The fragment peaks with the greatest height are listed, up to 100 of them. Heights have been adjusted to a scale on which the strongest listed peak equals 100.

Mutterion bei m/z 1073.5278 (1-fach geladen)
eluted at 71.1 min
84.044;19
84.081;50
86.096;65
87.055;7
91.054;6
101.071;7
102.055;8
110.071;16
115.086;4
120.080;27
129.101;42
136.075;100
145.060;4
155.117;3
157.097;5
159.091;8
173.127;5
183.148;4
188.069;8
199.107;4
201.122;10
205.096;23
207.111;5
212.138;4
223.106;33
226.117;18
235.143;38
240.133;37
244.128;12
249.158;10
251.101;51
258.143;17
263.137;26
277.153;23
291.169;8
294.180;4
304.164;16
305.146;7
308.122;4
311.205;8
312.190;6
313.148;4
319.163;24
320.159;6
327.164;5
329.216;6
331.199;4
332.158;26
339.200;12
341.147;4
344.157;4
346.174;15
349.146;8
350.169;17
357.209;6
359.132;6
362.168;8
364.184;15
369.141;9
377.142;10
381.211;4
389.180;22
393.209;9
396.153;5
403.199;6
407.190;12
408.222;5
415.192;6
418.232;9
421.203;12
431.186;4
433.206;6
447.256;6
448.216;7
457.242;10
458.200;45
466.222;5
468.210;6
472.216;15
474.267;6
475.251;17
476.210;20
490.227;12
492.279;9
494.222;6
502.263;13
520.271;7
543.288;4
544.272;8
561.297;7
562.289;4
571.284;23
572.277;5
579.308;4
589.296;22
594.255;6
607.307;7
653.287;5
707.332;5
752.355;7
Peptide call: SYVGSLYVW
Chance of being right: 99%
Monoisotopic mass: 1072.5229 Da
Bond coverage: 7 of 8
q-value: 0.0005
Protein match: CAAX prenyl protease 2 (RCE1, Q9Y256)
Taxon: Homo sapiens
Neutral mass: 1072.521 Da
Residues the ladder does not order: S1-Y2
Explained peaks: imm. L/I = 86.096, imm. Y = 136.075, imm. W = 159.091, y1 = 205.096, a2 = 223.106, int(VGS-H2O) = 226.117, int(GSL-H2O) = 240.133, int(VGS) = 244.128, b2 = 251.101, int(GSL) = 258.143, y2 = 304.164, int(YVG) = 320.159, int(SLY-H2O) = 346.174, b3 = 350.169, int(VGSL) = 357.209, int(SLY) = 364.184, b4-H2O = 389.180, b4 = 407.190, int(GSLY) = 421.203, b5-H2O = 476.210, b5 = 494.222, a6 = 579.308, b6-H2O = 589.296, b6 = 607.307, b7-H2O = 752.355

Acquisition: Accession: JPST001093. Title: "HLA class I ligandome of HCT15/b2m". Biological source: Homo sapiens. Protease: none. Instrument used: Q Exactive.